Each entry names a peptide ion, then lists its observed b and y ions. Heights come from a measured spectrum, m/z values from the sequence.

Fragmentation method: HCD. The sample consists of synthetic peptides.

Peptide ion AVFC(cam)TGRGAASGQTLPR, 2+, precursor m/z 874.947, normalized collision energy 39
ion 171.113: 65 b2, ion 175.119: 55 y1, ion 272.172: 86 y2,
ion 318.181: 25 b3, ion 385.256: 26 y3, ion 425.205: 8 b8++,
ion 486.303: 9 y4, ion 585.821: 11 y12++, ion 636.344: 19 y13++,
ion 671.383: 15 y6, ion 716.360: 12 y14++, ion 758.416: 36 y7,
ion 789.894: 10 y15++, ion 792.382: 16 b7, ion 829.453: 43 y8,
ion 900.490: 25 y9, ion 957.511: 100 y10, ion 991.478: 19 b10,
ion 1078.510: 11 b11, ion 1135.531: 30 b12, ion 1263.590: 18 b13,
ion 1364.638: 15 b14, ion 1477.722: 16 b15

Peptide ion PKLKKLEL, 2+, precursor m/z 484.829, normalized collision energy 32
ion 132.102: 21 y1, ion 226.155: 60 b2, ion 261.145: 4 y2,
ion 339.239: 26 b3, ion 354.760: 12 b6++, ion 419.281: 51 b7++,
ion 436.302: 47 y7++, ion 467.334: 8 b4, ion 502.324: 38 y4,
ion 595.429: 13 b5, ion 630.419: 46 y5, ion 708.513: 15 b6,
ion 743.503: 100 y6, ion 837.556: 14 b7, ion 871.598: 51 y7

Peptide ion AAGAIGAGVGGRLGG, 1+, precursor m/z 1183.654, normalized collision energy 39
ion 143.081: 11 b2, ion 200.103: 81 b3, ion 246.145: 9 y3,
ion 271.140: 100 b4, ion 384.224: 16 b5, ion 402.246: 9 y4,
ion 441.246: 15 b6, ion 459.267: 9 y5, ion 516.289: 13 y6,
ion 569.304: 13 b8, ion 615.357: 6 y7, ion 672.379: 10 y8,
ion 743.416: 11 y9, ion 800.437: 12 y10, ion 913.521: 5 y11,
ion 938.517: 22 b12

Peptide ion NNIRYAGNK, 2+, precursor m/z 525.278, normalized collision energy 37
ion 147.113: 100 y1, ion 229.093: 58 b2, ion 261.156: 24 y2,
ion 318.177: 18 y3, ion 342.177: 11 b3, ion 389.214: 13 y4,
ion 468.257: 13 y8++, ion 498.278: 29 b4, ion 552.278: 16 y5,
ion 661.342: 15 b5, ion 708.379: 23 y6, ion 732.379: 28 b6,
ion 789.400: 75 b7, ion 821.463: 22 y7, ion 903.443: 64 b8,
ion 935.506: 9 y8

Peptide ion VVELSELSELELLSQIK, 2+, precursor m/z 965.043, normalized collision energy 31
ion 147.113: 39 y1, ion 199.144: 89 b2, ion 260.197: 24 y2,
ion 328.187: 99 b3, ion 441.271: 14 b4, ion 475.287: 91 y4,
ion 588.372: 35 y5, ion 657.345: 22 b6, ion 701.456: 35 y6,
ion 770.429: 12 b7, ion 830.498: 27 y7, ion 943.582: 35 y8,
ion 1072.625: 35 y9, ion 1159.657: 100 y10, ion 1272.741: 61 y11,
ion 1401.784: 28 y12, ion 1488.816: 62 y13

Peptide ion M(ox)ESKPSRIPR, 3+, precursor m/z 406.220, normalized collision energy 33
ion 175.119: 20 y1, ion 271.182: 1 y4++, ion 272.172: 9 y2,
ion 277.085: 3 b2, ion 314.698: 4 y5++, ion 363.224: 100 y6++,
ion 427.272: 22 y7++, ion 470.788: 89 y8++, ion 535.309: 37 y9++,
ion 628.389: 2 y5, ion 725.442: 5 y6

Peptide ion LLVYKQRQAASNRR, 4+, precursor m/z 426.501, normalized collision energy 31
ion 175.119: 5 y1, ion 227.175: 8 b2, ion 362.867: 2 y9+++,
ion 405.566: 6 y10+++, ion 459.920: 43 y11+++, ion 492.943: 100 y12+++,
ion 530.638: 37 y13+++, ion 543.797: 2 y9++, ion 607.845: 4 y10++,
ion 689.377: 5 y11++

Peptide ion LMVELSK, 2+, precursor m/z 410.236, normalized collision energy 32
ion 147.113: 23 y1, ion 234.145: 71 y2, ion 245.132: 22 b2,
ion 344.200: 2 b3, ion 347.229: 63 y3, ion 473.243: 5 b4,
ion 476.271: 37 y4, ion 575.340: 100 y5, ion 706.380: 57 y6

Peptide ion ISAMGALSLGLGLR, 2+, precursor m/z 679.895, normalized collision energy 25
ion 175.119: 5 y1, ion 201.123: 13 b2, ion 272.160: 26 b3,
ion 288.203: 3 y2, ion 345.224: 17 y3, ion 403.201: 10 b4,
ion 458.309: 8 y4, ion 460.222: 5 b5, ion 478.798: 2 y10++,
ion 515.330: 42 y5, ion 531.260: 21 b6, ion 544.318: 11 y11++,
ion 579.837: 20 y12++, ion 623.353: 7 y13++, ion 628.414: 24 y6,
ion 644.344: 13 b7, ion 715.446: 78 y7, ion 731.376: 5 b8,
ion 828.530: 58 y8, ion 844.460: 3 b9, ion 899.567: 26 y9,
ion 901.481: 3 b10, ion 956.589: 100 y10, ion 1071.587: 1 b12,
ion 1087.629: 33 y11, ion 1158.666: 21 y12, ion 1245.698: 15 y13